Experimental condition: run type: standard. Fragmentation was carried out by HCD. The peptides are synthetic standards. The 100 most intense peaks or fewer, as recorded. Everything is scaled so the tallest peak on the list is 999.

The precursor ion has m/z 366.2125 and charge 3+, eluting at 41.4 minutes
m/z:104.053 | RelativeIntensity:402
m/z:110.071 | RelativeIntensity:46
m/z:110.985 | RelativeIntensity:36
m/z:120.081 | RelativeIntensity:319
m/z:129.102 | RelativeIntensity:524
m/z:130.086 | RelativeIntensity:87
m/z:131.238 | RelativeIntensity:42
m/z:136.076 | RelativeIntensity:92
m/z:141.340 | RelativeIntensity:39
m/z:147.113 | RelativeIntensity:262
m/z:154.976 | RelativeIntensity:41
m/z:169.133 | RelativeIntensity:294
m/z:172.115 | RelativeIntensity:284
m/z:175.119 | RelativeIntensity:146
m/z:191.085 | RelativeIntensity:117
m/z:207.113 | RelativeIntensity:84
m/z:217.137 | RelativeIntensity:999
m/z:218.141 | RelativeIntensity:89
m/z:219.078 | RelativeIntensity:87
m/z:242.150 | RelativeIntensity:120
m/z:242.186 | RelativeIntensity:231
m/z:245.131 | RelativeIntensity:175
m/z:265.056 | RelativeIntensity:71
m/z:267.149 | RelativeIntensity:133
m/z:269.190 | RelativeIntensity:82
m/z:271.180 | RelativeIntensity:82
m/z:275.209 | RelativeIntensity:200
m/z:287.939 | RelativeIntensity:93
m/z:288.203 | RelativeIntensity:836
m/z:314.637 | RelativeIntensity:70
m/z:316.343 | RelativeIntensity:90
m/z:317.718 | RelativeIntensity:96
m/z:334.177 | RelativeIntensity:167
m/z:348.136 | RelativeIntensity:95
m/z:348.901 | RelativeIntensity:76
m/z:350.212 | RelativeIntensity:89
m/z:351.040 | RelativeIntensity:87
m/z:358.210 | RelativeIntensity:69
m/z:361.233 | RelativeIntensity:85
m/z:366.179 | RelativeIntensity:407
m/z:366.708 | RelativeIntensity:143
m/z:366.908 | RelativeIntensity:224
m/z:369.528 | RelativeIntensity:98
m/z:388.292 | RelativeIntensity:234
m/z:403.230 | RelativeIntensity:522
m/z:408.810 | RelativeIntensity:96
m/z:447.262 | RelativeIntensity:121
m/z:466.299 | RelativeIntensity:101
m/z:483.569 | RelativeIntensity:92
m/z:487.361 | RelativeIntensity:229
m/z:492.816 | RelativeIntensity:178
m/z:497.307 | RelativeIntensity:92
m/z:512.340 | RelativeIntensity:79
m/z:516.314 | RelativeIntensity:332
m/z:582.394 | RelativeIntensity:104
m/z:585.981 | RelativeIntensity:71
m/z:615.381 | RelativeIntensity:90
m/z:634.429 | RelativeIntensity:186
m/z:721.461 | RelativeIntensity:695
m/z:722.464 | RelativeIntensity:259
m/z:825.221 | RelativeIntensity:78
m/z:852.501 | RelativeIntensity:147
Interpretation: MLMSFVLKK [0.99]
PTMs: none
Elemental formula: C51H89N11O11S2
Monoisotopic mass: 1095.6184 Da
Matched intensity: 46%
Cleavages seen: 7 of 8
Precursor neutral mass: 1095.616 Da
Annotated peaks: 104.053 (immonium M) | 120.081 (immonium F) | 129.102 (y1-H2O) | 130.086 (y1-NH3) | 147.113 (y1) | 217.137 (a2) | 218.141 (a2 iso1) | 245.131 (b2) | 275.209 (y2) | 317.718 (y5(2+)) | 334.177 (SFV internal) | 361.233 (y6(2+)) | 388.292 (y3) | 447.262 (SFVL internal) | 487.361 (y4) | 634.429 (y5) | 721.461 (y6) | 722.464 (y6 iso1) | 852.501 (y7)